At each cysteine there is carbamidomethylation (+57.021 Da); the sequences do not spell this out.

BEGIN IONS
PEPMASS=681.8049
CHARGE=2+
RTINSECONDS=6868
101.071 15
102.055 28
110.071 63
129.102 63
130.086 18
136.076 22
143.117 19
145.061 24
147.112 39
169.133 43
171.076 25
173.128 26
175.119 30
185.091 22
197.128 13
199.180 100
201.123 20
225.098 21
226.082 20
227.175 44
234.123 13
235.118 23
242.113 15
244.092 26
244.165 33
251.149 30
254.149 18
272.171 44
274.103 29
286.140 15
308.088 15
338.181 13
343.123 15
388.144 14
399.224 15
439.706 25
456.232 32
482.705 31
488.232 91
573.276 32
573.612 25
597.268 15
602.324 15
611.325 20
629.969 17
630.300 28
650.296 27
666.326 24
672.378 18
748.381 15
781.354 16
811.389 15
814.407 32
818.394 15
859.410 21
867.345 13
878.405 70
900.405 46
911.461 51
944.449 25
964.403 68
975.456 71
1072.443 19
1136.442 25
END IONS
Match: SGENPPDGFM(ox)APK
Estimated confidence: confident
Formula: C58H87N15O21S; Calculated mass: 1361.5922 Da; Precursor error: +2.3 ppm; Intensity explained: 36%; Bonds covered: 8 of 12; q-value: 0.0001
Peak assignments: 147.112 [y1 +K], 244.165 [y2 +P], 666.326 [y6], 781.354 [y7 +D], 878.405 [y8 +P], 439.706 [y8++], 975.456 [y9 +P], 488.232 [y9++], 145.061 [b2 +SG], 274.103 [b3 +E], 388.144 [b4 +N], 129.102 [y1-H2O], 130.086 [y1-NH3], 602.324 [y6-CH4SO], 814.407 [y8-CH4SO], 911.461 [y9-CH4SO], 456.232 [y9-CH4SO++], 102.055 [immonium E]

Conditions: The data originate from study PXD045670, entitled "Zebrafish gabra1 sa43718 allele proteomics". The material is from Danio rerio. Sample conditions: material: whole brain homogenate. The proteins were cleaved with trypsin. Measured on Q Exactive.